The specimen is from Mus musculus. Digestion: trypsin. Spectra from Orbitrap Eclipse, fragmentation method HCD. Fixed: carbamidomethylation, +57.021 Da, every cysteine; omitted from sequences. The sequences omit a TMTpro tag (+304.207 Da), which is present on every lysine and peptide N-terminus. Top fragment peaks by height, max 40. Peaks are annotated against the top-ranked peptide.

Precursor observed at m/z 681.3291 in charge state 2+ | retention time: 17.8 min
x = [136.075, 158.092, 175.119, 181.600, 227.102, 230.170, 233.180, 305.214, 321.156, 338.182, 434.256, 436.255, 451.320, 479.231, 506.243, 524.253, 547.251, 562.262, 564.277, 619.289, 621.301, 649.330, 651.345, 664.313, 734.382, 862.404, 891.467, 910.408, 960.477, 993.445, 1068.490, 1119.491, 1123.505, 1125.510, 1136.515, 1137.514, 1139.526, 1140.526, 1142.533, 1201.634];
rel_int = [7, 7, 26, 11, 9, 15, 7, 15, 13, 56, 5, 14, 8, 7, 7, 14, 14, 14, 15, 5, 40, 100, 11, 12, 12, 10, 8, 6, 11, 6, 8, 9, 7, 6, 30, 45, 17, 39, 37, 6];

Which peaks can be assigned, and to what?
136.075 imm(Y) | 158.092 y1-NH3+ | 175.119 y1+ | 305.214 intact tag | 321.156 y2-NH3+ | 338.182 y2+ | 436.255 b1+ | 547.251 y4-NH3+ | 564.277 y4+ | 649.330 prec-CH4SO++ | 651.345 b4+ | 734.382 b5-CH4SO+ | 862.404 y8-CH4SO+ | 960.477 b7-CH4SO+

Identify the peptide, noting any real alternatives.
{"MGGTM(+15.99)PEYR": "85%", "M(+15.99)GGTMPEYR": "10%"}
The doubt is over which residue is modified.

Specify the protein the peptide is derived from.
Glycine N-acyltransferase (Glyat, Q91XE0), residues 230 to 238.

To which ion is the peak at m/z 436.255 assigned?
Ion b1+ is the peak at m/z 436.255: the first residue (M), charge 1+.

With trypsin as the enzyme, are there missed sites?
Zero.